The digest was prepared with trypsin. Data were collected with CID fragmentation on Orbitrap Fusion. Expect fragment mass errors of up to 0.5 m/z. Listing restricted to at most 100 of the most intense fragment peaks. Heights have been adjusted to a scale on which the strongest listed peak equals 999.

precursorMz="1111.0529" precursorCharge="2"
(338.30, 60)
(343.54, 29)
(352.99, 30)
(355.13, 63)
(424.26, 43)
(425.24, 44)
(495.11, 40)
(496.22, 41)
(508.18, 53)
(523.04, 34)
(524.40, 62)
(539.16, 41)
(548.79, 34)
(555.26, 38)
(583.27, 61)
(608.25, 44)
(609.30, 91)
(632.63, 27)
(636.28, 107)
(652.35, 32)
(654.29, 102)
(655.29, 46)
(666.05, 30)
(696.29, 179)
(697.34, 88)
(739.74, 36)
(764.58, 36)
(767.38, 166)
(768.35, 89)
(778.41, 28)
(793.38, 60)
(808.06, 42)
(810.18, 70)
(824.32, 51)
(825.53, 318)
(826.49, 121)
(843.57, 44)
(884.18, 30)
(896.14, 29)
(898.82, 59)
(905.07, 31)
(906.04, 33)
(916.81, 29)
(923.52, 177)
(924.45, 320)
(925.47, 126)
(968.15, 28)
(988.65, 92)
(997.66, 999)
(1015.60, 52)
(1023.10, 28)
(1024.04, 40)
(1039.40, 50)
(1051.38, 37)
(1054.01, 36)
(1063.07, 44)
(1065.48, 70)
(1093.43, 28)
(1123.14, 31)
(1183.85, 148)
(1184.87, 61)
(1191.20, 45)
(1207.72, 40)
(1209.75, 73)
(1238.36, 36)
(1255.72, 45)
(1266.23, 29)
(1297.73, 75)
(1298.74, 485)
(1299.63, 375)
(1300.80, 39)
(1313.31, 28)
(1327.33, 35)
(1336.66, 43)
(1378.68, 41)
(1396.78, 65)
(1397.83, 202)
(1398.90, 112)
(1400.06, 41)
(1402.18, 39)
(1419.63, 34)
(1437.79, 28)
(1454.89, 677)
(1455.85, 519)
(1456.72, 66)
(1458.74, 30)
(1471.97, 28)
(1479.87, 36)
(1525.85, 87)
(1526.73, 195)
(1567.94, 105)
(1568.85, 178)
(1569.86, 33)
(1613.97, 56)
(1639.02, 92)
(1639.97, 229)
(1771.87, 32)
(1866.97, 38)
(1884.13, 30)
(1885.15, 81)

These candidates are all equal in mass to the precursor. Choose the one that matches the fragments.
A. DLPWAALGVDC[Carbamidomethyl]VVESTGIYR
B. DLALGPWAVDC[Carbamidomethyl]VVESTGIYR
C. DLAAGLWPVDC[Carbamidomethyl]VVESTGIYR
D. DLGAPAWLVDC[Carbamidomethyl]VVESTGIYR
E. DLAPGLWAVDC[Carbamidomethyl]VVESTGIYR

Selected: A, DLPWAALGVDC[Carbamidomethyl]VVESTGIYR. Matching b and y ions: 23 for A, 18 for B, 18 for C, 19 for D and 18 for E.

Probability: 99%
Peak identities:
y(2) 338.30
y(5) 609.30
y(6) 696.29
y(7) 825.53
y(8) 924.45
y(10) 1183.85
y(11) 1298.74
y(12) 1397.83
y(13) 1454.89
y(14) 1567.94
y(15) 1639.02
b(6) 654.29
b(7) 767.38
b(9) 923.52
b(12) 1297.73
b(13) 1396.78
b(14) 1525.85
b(18) 1884.13
y(13)-17 1437.79
b(6)-18 636.28
b(13)-18 1378.68
a(5) 555.26
b(6) M+1 655.29
y(6) M+1 697.34
b(7) M+1 768.35
y(7) M+1 826.49
y(8) M+1 925.47
y(10) M+1 1184.87
y(11) M+1 1299.63
y(12) M+1 1398.90
y(13) M+1 1455.85